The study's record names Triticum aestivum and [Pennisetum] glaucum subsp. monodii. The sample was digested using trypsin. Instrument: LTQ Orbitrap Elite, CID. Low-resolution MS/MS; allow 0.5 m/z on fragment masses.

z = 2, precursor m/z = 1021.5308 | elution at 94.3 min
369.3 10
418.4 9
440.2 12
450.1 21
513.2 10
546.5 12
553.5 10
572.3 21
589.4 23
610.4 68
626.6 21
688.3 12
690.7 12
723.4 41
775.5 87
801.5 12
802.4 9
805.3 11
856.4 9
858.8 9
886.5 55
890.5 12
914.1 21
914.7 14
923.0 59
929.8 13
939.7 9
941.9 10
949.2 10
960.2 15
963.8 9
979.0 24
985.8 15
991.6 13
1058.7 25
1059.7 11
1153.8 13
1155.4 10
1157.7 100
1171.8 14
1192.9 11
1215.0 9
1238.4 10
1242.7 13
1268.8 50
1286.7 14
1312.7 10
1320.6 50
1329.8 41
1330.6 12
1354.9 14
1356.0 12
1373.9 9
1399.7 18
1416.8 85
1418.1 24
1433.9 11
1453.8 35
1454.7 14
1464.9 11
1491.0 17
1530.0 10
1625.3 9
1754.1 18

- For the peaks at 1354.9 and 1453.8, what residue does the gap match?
  Here the gap is 98.9, a match for valine (V) with its residue mass of 99.1.

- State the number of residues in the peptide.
  The peptide has 19 residues.

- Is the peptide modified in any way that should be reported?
  Yes, the peptide has carbamylation on K15.

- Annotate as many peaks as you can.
  418.4: y4 | 513.2: b5 | 589.4: y5 | 688.3: y6 | 801.5: y7 | 914.7: y17 2+ | 1058.7: y9 | 1059.7: y9 iso1 | 1157.7: y10 | 1312.7: y12-NH3 | 1329.8: y12 | 1354.9: b13 | 1356.0: b13 iso1 | 1416.8: y13 | 1453.8: b14 | 1454.7: b14 iso1 | 1530.0: y14 | 1754.1: b16

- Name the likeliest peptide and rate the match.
  DVVQAISDGVEQLVK[+43.0058]EGGR
Estimated confidence: 0.90

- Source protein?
  Uncharacterized protein (CFC21_081353, A0A9R1I521, Triticum aestivum), residues 200 to 218.

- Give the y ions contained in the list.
  y4, y5, y6, y7, y9, y10, y12, y13, y14 and y17.

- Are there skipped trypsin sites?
  No.